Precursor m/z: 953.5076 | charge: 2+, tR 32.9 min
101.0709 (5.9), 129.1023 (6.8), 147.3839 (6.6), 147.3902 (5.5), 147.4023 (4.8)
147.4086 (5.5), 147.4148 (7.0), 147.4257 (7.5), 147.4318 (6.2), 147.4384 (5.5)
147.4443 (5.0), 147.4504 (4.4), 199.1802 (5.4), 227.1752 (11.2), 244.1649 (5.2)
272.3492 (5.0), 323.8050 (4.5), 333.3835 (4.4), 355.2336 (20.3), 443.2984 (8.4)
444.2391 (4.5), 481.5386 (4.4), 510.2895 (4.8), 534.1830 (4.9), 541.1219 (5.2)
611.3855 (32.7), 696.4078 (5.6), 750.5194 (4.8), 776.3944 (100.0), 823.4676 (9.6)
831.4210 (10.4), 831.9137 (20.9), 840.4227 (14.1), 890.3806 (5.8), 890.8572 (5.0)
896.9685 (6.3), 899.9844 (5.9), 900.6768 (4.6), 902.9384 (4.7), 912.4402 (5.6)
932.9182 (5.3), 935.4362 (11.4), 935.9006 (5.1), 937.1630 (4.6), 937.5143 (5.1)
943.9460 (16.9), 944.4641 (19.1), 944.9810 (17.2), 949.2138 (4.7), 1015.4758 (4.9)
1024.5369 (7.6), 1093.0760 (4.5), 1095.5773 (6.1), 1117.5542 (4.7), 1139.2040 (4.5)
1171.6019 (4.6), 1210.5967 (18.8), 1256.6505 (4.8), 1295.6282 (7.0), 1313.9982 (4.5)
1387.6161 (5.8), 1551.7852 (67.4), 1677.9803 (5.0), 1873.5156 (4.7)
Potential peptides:
1) ILQPMLDASNPDPAPKAK, very high, 99%
Mods: none
Share of listed intensity explained: 58%
Neutral mass: 1905.001 Da
Stretches of unproven order: P4-L6, P11-D12, P13-A14, P15-K18
What each peak is:
101.0709 (5.9) Q immonium, 129.1023 (6.8) y1-18, 147.3839 (6.6) unassigned, 147.3902 (5.5) unassigned, 147.4023 (4.8) unassigned
147.4086 (5.5) unassigned, 147.4148 (7.0) unassigned, 147.4257 (7.5) unassigned, 147.4318 (6.2) unassigned, 147.4384 (5.5) unassigned
147.4443 (5.0) unassigned, 147.4504 (4.4) unassigned, 199.1802 (5.4) a2, 227.1752 (11.2) b2, 244.1649 (5.2) unassigned
272.3492 (5.0) unassigned, 323.8050 (4.5) unassigned, 333.3835 (4.4) unassigned, 355.2336 (20.3) b3, 443.2984 (8.4) y4
444.2391 (4.5) unassigned, 481.5386 (4.4) unassigned, 510.2895 (4.8) unassigned, 534.1830 (4.9) unassigned, 541.1219 (5.2) unassigned
611.3855 (32.7) y6, 696.4078 (5.6) b6, 750.5194 (4.8) unassigned, 776.3944 (100.0) y15^2+, 823.4676 (9.6) y8
831.4210 (10.4) y16-18^2+, 831.9137 (20.9) y16-17^2+, 840.4227 (14.1) y16^2+, 890.3806 (5.8) unassigned, 890.8572 (5.0) unassigned
896.9685 (6.3) y17^2+, 899.9844 (5.9) unassigned, 900.6768 (4.6) unassigned, 902.9384 (4.7) unassigned, 912.4402 (5.6) unassigned
932.9182 (5.3) unassigned, 935.4362 (11.4) unassigned, 935.9006 (5.1) unassigned, 937.1630 (4.6) unassigned, 937.5143 (5.1) y9
943.9460 (16.9) unassigned, 944.4641 (19.1) unassigned, 944.9810 (17.2) unassigned, 949.2138 (4.7) unassigned, 1015.4758 (4.9) unassigned
1024.5369 (7.6) y10, 1093.0760 (4.5) unassigned, 1095.5773 (6.1) y11, 1117.5542 (4.7) unassigned, 1139.2040 (4.5) unassigned
1171.6019 (4.6) unassigned, 1210.5967 (18.8) y12, 1256.6505 (4.8) unassigned, 1295.6282 (7.0) b12, 1313.9982 (4.5) unassigned
1387.6161 (5.8) unassigned, 1551.7852 (67.4) y15, 1677.9803 (5.0) unassigned, 1873.5156 (4.7) unassigned

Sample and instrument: Sample details: run type: standard. Fragmentation = HCD. The peptides are synthetic standards.